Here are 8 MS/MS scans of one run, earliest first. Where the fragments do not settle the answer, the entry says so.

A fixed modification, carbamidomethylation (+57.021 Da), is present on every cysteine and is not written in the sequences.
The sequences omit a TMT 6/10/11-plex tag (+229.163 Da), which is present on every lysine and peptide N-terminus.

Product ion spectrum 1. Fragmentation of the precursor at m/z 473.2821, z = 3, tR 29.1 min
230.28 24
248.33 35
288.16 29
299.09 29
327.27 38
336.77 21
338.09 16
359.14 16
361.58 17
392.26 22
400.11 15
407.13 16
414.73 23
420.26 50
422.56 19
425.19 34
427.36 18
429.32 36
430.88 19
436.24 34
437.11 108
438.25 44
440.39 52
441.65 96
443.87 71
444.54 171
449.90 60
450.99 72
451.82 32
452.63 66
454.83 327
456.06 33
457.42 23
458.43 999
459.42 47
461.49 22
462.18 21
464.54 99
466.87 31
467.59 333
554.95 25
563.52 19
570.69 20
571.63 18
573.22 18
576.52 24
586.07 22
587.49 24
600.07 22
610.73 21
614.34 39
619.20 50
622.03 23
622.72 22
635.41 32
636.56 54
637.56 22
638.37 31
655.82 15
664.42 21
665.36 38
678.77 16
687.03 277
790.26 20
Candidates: unknown

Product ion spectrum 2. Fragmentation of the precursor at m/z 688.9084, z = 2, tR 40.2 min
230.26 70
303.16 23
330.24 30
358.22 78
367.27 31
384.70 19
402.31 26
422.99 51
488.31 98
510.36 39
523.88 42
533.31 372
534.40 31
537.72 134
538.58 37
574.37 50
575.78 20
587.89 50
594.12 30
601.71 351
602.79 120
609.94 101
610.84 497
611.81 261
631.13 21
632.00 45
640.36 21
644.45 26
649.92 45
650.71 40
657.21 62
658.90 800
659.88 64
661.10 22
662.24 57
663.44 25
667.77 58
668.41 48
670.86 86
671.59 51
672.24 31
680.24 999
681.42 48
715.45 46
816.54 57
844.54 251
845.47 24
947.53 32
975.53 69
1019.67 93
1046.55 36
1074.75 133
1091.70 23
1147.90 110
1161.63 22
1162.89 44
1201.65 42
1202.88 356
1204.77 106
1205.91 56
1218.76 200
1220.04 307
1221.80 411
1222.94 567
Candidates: {"QKEMVQR": "moderate"}
Peaks accounted for:
303.16,y(2)
330.24,a(1)
358.22,b(1)
402.31,y(3)
488.31,b(4)++
510.36,y(6)++
533.31,y(4)
534.40,y(4) M+1
537.72,b(5)++
644.45,y(5)-H2O
662.24,y(5)
663.44,y(5) M+1
680.24,p-H2O++
715.45,b(2)
816.54,a(3)
844.54,b(3)
845.47,b(3) M+1
975.53,b(4)
1019.67,y(6)
1074.75,b(5)
1202.88,b(6)

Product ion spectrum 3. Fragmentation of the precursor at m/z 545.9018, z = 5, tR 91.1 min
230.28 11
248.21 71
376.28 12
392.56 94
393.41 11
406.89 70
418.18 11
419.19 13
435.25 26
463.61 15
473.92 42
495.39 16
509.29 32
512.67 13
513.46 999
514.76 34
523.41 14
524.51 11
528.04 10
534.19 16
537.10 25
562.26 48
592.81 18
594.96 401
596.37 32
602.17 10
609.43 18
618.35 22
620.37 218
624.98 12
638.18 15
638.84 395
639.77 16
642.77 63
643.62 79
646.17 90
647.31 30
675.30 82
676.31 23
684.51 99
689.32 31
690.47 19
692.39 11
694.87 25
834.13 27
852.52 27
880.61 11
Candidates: unidentified

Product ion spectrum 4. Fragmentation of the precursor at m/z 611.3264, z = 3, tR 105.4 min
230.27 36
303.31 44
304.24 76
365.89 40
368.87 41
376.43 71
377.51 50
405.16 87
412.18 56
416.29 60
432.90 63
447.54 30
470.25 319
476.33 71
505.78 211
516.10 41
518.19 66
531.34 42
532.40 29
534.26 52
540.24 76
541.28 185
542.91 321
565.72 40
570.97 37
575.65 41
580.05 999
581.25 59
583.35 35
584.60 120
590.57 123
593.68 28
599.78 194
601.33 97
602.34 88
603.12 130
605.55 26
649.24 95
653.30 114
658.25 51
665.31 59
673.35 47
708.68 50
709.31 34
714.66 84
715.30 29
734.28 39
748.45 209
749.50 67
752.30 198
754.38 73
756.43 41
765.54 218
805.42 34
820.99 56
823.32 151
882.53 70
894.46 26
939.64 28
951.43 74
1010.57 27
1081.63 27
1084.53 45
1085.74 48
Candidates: {"AGAATFPEGQAWLQR": "high"}
Molecular formula: C80[13C]4H127N22[15N]O23 | Bonds covered: 5 of 14 | Protein's organism: Paratrimastix pyriformis | Order taken from the database: A1-T5, P7-Q10, A11-W12, Q14-R15
Peaks accounted for:
303.31,y(2)
416.29,y(3)
542.91,y(9)++
580.05,b(10)++
583.35,b(5)-H2O
601.33,b(5)
673.35,y(5)
748.45,b(6)
749.50,b(6) M+1
765.54,b(13)++
1084.53,y(9)

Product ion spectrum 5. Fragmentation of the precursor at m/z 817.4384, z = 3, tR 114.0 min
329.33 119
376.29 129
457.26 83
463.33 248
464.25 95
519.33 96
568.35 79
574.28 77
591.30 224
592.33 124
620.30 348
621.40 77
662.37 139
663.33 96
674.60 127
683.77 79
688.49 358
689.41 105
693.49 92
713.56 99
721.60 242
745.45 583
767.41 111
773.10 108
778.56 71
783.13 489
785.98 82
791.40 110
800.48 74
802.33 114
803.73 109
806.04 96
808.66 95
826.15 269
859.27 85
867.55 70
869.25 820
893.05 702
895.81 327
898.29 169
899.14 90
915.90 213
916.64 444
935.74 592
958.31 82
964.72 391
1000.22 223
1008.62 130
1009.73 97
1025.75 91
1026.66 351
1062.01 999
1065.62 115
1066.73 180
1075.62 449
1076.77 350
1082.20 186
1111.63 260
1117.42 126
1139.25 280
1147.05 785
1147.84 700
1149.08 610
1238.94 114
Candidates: {"VAGYFQIGPGRPMLNPAYGGR": "very high"}
Molecular formula: C109[13C]4H173N30[15N]O28S | Bonds covered: 11 of 20 | Protein's organism: Paratrimastix pyriformis | Order taken from the database: A2-G3, Y4-F5, P9-R11, P12-M13, N15-P16, Y18-R21
Peaks accounted for:
329.33,b(1)
457.26,b(3)
620.30,y(6) or b(4)
688.49,b(11)++
693.49,y(13)++
767.41,b(5)
778.56,y(15)++
802.33,b(13)++
859.27,b(14)++
867.55,a(6)
915.90,y(17)++ or b(15)++
964.72,b(16)++
1000.22,b(17)++
1008.62,b(7)
1009.73,b(7) M+1
1062.01,y(20)++
1065.62,b(8)
1075.62,y(10)
1076.77,y(10) M+1

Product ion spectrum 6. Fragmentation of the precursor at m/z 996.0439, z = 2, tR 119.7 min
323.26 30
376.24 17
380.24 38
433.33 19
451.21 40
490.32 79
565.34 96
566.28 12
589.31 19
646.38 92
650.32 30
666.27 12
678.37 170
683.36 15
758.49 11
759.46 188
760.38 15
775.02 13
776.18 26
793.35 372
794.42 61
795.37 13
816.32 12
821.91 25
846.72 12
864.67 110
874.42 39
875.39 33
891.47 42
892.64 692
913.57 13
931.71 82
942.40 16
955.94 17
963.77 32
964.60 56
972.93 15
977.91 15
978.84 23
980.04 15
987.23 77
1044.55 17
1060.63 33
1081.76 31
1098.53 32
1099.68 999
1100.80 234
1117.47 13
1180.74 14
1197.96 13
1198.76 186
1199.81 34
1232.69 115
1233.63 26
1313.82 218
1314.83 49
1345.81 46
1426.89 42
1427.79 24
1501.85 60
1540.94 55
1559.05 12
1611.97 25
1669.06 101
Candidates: unidentified

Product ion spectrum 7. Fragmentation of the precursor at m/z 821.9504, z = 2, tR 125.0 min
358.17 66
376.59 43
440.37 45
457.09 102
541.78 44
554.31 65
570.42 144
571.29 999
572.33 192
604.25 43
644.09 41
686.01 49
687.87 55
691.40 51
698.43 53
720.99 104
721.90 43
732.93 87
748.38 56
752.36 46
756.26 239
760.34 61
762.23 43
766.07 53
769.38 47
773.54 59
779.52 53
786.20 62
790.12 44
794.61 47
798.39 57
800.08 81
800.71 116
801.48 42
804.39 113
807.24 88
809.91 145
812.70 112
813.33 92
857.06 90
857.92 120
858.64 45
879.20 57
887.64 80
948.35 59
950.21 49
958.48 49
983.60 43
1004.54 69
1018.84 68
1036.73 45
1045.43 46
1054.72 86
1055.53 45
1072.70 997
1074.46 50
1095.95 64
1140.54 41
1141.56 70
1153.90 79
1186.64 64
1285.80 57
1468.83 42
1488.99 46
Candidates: {"QVLWSNDPLWR": "high"}
Molecular formula: C74[13C]4H116N19[15N]O19 | Bonds covered: 7 of 10 | Protein's organism: Paratrimastix pyriformis | Order taken from the database: N6-D7, P8-W10
Peaks accounted for:
358.17,b(1)
440.37,b(2)-NH3
457.09,b(2) or y(3)-NH3
554.31,y(4)-NH3
570.42,b(3)
571.29,y(4)
572.33,y(4) M+1
756.26,b(4)
800.08,y(6)
812.70,p-H2O++
1072.70,b(7)
1141.56,a(8)
1186.64,y(9)
1285.80,y(10)
1468.83,b(10)

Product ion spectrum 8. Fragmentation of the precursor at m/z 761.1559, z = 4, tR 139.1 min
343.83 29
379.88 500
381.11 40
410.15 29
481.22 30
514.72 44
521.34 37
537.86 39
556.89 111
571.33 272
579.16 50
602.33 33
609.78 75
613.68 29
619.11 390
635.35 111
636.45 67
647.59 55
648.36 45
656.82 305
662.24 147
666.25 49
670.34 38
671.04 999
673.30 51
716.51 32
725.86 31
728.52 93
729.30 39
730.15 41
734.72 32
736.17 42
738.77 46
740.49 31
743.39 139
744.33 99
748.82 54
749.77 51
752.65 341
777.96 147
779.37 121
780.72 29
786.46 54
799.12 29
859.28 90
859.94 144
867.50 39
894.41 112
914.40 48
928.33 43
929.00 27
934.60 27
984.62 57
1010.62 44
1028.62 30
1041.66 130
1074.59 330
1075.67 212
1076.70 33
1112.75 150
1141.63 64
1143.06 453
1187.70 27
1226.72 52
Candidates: {"RGSLDPTEADAIVYHLPNFSGLLGGGR": "high"}
Molecular formula: C132[13C]4H214N37[15N]O41 | Bonds covered: 7 of 26 | Protein's organism: Paratrimastix pyriformis | Order taken from the database: R1-D5, P6-I12, P17-F19, S20-R27
Peaks accounted for:
379.88,b(5)++
619.11,b(15)+++
656.82,b(16)+++
716.51,y(8)
728.52,b(12)++
740.49,b(5)-H2O
777.96,b(13)++
859.94,b(14)++
984.62,b(16)++
1074.59,y(11)
1075.67,y(11) M+1
1143.06,y(22)++
1187.70,y(12)

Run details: The origin of the sample is Paratrimastix pyriformis. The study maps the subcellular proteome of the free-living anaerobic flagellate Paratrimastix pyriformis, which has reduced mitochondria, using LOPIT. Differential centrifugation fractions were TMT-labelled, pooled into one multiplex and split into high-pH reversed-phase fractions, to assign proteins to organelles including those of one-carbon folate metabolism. Sample conditions: material: cells; tmt channels: differential centrifugation subcellular fractions (LOPIT). Digestion protease: trypsin. The fragmentation method was CID, and the measurements were made on Orbitrap Fusion. Expect fragment mass errors of up to 0.5 m/z.